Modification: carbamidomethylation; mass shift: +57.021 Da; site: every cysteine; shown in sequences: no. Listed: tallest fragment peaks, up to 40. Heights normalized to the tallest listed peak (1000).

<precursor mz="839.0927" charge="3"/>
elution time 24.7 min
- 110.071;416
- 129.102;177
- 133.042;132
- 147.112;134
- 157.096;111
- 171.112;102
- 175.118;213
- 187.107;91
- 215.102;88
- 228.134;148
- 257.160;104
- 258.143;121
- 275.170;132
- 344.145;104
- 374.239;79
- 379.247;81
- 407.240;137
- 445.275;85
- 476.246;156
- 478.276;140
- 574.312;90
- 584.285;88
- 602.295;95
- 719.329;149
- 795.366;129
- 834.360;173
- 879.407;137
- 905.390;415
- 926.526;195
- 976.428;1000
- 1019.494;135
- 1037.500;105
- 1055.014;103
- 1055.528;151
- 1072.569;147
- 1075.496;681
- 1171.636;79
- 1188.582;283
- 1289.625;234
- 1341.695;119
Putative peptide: GIVHAGSGN[Deamidated]GSVHGQTEPALAEAVQK (favoured)
Annotated peaks: 147.112 = y1, 275.170 = y2, 374.239 = y3, 445.275 = y4, 574.312 = y5, 926.526 = y9, 1341.695 = y13, 1019.494 = y21++, 1055.014 = y22++, 171.112 = b2, 407.240 = b4, 478.276 = b5, 1037.500 = b12, 795.366 = b17++, 879.407 = b19++, 129.102 = y1-H2O, 257.160 = y2-H2O, 258.143 = y2-NH3, 379.247 = a4, 110.071 = imm(H)

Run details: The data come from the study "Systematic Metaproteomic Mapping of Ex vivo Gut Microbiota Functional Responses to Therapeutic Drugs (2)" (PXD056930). The study tests how 312 therapeutic compounds affect the metaproteomes of six ex vivo cultured human gut microbiota, looking at functional redundancy and antimicrobial resistance proteins. This deposit holds two label-free runs from the drug-screen plates. Conditions of this sample: organism: human gut metagenome; material: feces (ex vivo cultured gut microbiota). The peptides come from proteins digested with trypsin. Data were collected with HCD fragmentation on Orbitrap Exploris 480.